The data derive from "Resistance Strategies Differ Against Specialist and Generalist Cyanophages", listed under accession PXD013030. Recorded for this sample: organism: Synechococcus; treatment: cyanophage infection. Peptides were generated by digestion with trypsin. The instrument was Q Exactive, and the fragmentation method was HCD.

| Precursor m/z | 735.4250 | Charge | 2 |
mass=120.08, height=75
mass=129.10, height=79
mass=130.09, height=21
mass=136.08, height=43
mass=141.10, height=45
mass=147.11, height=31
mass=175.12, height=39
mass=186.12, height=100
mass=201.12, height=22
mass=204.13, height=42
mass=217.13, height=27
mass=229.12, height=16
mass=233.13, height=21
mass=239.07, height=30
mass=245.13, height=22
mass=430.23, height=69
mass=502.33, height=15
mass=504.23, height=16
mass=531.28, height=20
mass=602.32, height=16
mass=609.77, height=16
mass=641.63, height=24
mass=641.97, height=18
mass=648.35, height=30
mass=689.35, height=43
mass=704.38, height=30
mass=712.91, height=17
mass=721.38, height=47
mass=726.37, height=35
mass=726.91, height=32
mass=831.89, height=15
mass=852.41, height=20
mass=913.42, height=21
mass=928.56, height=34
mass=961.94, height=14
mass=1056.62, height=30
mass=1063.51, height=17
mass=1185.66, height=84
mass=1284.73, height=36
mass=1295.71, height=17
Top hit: K[Carbamidomethyl]VEQGQQITLLR 0.80; [Carbamidomethyl]-KVEQGQQITLLR 0.10
These differ only in where the modification sits.
Ion assignments under the best match:
mass=120.08, height=75 [unknown]
mass=129.10, height=79 [unknown]
mass=130.09, height=21 [unknown]
mass=136.08, height=43 [unknown]
mass=141.10, height=45 [unknown]
mass=147.11, height=31 [unknown]
mass=175.12, height=39 [y1]
mass=186.12, height=100 [unknown]
mass=201.12, height=22 [unknown]
mass=204.13, height=42 [unknown]
mass=217.13, height=27 [unknown]
mass=229.12, height=16 [unknown]
mass=233.13, height=21 [unknown]
mass=239.07, height=30 [unknown]
mass=245.13, height=22 [unknown]
mass=430.23, height=69 [unknown]
mass=502.33, height=15 [y4]
mass=504.23, height=16 [unknown]
mass=531.28, height=20 [unknown]
mass=602.32, height=16 [unknown]
mass=609.77, height=16 [unknown]
mass=641.63, height=24 [unknown]
mass=641.97, height=18 [unknown]
mass=648.35, height=30 [unknown]
mass=689.35, height=43 [unknown]
mass=704.38, height=30 [unknown]
mass=712.91, height=17 [unknown]
mass=721.38, height=47 [unknown]
mass=726.37, height=35 [unknown]
mass=726.91, height=32 [p-NH3²⁺]
mass=831.89, height=15 [unknown]
mass=852.41, height=20 [unknown]
mass=913.42, height=21 [unknown]
mass=928.56, height=34 [y8]
mass=961.94, height=14 [unknown]
mass=1056.62, height=30 [y9]
mass=1063.51, height=17 [unknown]
mass=1185.66, height=84 [y10]
mass=1284.73, height=36 [y11]
mass=1295.71, height=17 [unknown]